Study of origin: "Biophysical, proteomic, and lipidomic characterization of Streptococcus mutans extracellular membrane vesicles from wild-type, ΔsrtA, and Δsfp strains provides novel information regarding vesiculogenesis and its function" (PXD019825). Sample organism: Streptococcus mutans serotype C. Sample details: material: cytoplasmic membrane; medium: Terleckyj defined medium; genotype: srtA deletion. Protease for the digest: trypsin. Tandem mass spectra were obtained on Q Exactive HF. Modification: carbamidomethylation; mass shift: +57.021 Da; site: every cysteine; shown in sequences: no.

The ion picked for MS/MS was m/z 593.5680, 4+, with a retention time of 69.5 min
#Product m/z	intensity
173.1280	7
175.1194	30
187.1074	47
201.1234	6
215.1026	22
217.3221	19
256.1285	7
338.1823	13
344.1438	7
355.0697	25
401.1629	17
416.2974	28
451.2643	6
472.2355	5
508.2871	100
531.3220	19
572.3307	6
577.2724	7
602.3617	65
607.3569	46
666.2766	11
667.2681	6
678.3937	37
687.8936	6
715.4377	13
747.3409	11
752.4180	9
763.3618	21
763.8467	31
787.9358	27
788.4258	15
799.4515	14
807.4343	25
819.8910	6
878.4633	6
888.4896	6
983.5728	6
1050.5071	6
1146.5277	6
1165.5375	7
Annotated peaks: 602.3617: y5, 763.8467: b13-NH3++, 175.1194: y1, 416.2974: y3, 787.9358: y13++, 763.3618: b13-H2O++, 531.3220: y4, 715.4377: y6, 666.2766: b6-H2O, 752.4180: y12++, 667.2681: b6-NH3, 687.8936: y11++, 819.8910: b14-H2O++
Assignment: QTHTESIAEFRENILADIKR (very likely)
Formula: C102H167N31O34; Monoisotopic mass: 2370.2292 Da; Share of listed intensity explained: 36%; Bond coverage: 8 of 19; Species: Streptococcus mutans; Measured neutral mass: 2370.243 Da